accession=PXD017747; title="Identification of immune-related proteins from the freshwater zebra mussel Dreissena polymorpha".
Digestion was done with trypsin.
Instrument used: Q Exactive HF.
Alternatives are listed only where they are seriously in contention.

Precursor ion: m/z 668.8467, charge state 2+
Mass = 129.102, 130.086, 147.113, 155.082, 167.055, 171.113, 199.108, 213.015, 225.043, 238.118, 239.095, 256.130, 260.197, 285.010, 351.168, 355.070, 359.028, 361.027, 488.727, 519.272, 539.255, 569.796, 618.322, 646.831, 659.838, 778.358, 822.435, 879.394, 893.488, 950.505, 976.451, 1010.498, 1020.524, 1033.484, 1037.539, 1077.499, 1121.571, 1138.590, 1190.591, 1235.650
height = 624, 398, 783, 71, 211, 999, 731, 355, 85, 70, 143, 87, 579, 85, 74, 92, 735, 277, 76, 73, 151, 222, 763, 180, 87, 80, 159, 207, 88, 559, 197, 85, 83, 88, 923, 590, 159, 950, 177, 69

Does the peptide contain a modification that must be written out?
Nope.

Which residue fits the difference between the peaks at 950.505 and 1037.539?
Observed 87.034, residue mass 87.032, matched to serine (S).

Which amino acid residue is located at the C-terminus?
It is lysine (K).

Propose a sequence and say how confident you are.
1. TPTSGANRYEIK 99%

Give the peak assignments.
mz,ion
147.113,y1
260.197,y2
893.488,y7
950.505,y8
1037.539,y9
519.272,y9 2+
1138.590,y10
569.796,y10 2+
1235.650,y11
618.322,y11 2+
199.108,b2
1077.499,b10
539.255,b10 2+
1190.591,b11
129.102,y1-H2O
130.086,y1-NH3
1121.571,y10-NH3
171.113,a2
659.838,prec-H2O 2+

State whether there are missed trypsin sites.
Uncut after R8; total 1.